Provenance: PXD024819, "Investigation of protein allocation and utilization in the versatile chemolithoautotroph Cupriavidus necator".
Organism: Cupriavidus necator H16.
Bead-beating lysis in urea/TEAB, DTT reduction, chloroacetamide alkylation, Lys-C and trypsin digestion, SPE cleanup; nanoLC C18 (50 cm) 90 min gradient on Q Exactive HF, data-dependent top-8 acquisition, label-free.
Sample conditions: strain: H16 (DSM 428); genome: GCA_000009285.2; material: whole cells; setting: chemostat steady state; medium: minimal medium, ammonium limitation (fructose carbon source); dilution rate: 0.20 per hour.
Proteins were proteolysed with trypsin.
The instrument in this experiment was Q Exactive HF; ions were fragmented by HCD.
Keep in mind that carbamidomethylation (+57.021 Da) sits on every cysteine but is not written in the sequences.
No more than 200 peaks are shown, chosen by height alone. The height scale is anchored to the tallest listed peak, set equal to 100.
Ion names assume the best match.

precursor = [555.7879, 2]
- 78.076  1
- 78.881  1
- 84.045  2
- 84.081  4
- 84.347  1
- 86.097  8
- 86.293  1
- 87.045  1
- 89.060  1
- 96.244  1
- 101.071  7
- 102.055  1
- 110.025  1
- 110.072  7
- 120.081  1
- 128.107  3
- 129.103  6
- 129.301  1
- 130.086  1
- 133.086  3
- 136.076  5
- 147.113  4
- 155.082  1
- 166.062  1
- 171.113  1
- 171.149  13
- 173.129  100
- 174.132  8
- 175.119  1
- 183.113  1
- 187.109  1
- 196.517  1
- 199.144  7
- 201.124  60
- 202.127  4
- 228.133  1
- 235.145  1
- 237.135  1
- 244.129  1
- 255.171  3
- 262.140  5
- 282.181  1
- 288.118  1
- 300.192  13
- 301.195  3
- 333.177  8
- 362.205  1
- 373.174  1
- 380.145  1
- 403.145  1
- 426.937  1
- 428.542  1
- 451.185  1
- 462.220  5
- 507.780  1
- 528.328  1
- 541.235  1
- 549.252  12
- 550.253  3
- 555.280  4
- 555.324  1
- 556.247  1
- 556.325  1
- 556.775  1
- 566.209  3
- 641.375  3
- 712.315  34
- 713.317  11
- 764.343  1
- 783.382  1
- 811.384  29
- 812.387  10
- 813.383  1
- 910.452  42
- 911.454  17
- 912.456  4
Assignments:
immonium E-H2O: 84.05
immonium K-NH3: 84.08
immonium E: 102.06
y1-H2O: 129.10
y1-NH3: 130.09
immonium Y: 136.08
y1: 147.11
int VV-CO: 171.15
a2: 173.13
a2 M+1: 174.13
b2-H2O: 183.11
int VV: 199.14
b2: 201.12
b2 M+1: 202.13
y2-H2O: 244.13
y2: 262.14
b3-H2O: 282.18
int SEA: 288.12
b3: 300.19
b3 M+1: 301.20
y3: 333.18
int VVY: 362.21
int YSE: 380.15
int SEAD: 403.15
int YSEA: 451.19
y4: 462.22
y5: 549.25
y5 M+1: 550.25
y6: 712.32
y6 M+1: 713.32
y7: 811.38
y7 M+1: 812.39
y7 M+2: 813.38
y8: 910.45
y8 M+1: 911.45
y8 M+2: 912.46
Possible peptides:
- TVVVYSEADK (secure)
Elemental formula: C49H79N11O18; Theoretical neutral mass: 1109.5605 Da; Bonds covered: 8 of 9; Source protein: Biotin carboxylase (accC2, Q0K6X4); Position in protein: 28-37; Organism: Cupriavidus necator; Precursor neutral mass: 1109.561 Da; Residues the ladder does not order: T1-V2